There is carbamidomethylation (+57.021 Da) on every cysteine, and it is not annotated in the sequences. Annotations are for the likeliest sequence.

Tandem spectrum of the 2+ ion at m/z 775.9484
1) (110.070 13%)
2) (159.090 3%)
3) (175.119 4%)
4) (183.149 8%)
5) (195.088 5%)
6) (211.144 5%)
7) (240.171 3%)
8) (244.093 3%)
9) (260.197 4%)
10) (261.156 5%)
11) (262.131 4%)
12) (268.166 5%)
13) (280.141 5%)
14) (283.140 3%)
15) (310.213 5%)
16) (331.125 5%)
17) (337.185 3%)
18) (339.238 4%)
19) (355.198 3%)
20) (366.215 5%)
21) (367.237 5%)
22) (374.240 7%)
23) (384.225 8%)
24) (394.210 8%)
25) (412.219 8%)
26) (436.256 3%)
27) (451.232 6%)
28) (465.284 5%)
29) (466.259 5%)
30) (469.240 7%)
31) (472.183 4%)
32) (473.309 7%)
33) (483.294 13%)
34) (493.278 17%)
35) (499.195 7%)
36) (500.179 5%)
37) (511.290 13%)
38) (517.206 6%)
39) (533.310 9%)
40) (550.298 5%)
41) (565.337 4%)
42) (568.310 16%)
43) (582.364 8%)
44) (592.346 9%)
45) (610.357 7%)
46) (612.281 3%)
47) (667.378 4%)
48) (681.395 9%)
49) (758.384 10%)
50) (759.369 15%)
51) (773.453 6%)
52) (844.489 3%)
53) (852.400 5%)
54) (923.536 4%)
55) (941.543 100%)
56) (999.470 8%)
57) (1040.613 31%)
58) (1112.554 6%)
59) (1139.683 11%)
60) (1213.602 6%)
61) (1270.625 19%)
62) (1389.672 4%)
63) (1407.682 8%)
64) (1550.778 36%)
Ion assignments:
183.15,PI-CO internal
211.14,PI internal
261.16,y3
268.17,GPI internal
283.14,PAGG internal
310.21,PIV internal
355.20,SGPI internal
367.24,GPIV internal
374.24,y4
384.23,a5
394.21,b5-H2O
412.22,b5
469.24,PAGGSV internal
473.31,y5
483.29,a6
493.28,b6-H2O
511.29,b6
582.36,a7
592.35,b7-H2O
610.36,b7
773.45,y9
844.49,y10
923.54,y11-H2O
941.54,y11
1040.61,y12
1139.68,y13
Top hit: GSGPIVVPAGGSVVIGGK
ID confidence: 90%
Lower-ranked matches: nothing close
Mods: none | Elemental formula: C69H119N19O21 | Monoisotopic mass: 1549.8828 Da | Mass error: -0.4 ppm | Intensity explained: 53% | Source protein: DUF461 domain-containing protein (SRIMR7_16380, A0ABY3Z0F2) | Protein positions: 102-119 | Protein's organism: Streptomyces rimosus | Observed mass: 1549.882 Da | Stretches of unproven order: G1-I5, G10-V13, G16-K18

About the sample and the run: Species sampled: Streptomyces rimosus subsp. rimosus. Recorded for this sample: material: cells. The proteins had been digested by trypsin. Instrument used: Q Exactive HF. The software merged each recognised isotope cluster into one peak at charge 1.